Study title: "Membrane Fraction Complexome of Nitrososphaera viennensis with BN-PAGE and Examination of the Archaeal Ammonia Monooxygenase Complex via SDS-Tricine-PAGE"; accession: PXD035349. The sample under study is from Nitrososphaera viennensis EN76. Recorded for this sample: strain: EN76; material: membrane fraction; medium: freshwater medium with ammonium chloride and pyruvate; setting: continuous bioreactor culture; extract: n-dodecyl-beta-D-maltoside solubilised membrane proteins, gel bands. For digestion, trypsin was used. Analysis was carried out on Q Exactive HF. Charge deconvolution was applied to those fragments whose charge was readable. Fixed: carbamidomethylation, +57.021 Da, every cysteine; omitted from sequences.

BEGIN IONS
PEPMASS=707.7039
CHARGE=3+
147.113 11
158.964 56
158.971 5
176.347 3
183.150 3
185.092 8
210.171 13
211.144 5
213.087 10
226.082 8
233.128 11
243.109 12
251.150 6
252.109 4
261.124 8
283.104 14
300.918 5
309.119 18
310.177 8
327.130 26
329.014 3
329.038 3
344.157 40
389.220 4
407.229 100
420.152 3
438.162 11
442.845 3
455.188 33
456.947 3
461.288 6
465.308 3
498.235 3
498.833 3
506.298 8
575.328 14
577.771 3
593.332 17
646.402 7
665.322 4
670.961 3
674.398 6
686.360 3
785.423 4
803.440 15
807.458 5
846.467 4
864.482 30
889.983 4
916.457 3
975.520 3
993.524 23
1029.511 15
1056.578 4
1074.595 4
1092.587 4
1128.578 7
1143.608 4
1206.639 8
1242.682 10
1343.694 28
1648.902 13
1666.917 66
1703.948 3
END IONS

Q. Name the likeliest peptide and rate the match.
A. {"(pyro)-QTNQPLLHNVEGTLSVPYK": "99%"}

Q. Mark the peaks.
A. y1+ (147.113); internal PL-CO (183.150); a2+ (185.092); internal PL (211.144); b2+ (213.087); internal PY-CO (233.128); internal NQ (243.109); internal LH (251.150); internal HN (252.109); internal PY (261.124); b3-H2O+ (309.119); y2+ (310.177); b3+ (327.130); internal TNQ (344.157); y3-H2O+ (389.220); y3+ (407.229); b4-NH3+ (438.162); b4+ (455.188); internal PLLH (461.288); y4+ (506.298); internal PLLHN (575.328); y5+ (593.332); b6+ (665.322); internal PLLHNV (674.398); y7+ (807.458); y8-H2O+ (846.467); y8+ (864.482); y9-H2O+ (975.520); y9+ (993.524); b9+ (1029.511); y10+ (1092.587); b10+ (1128.578); y11+ (1206.639); y12+ (1343.694); y15-H2O+ (1648.902); y15+ (1666.917)

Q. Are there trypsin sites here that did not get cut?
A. There are none.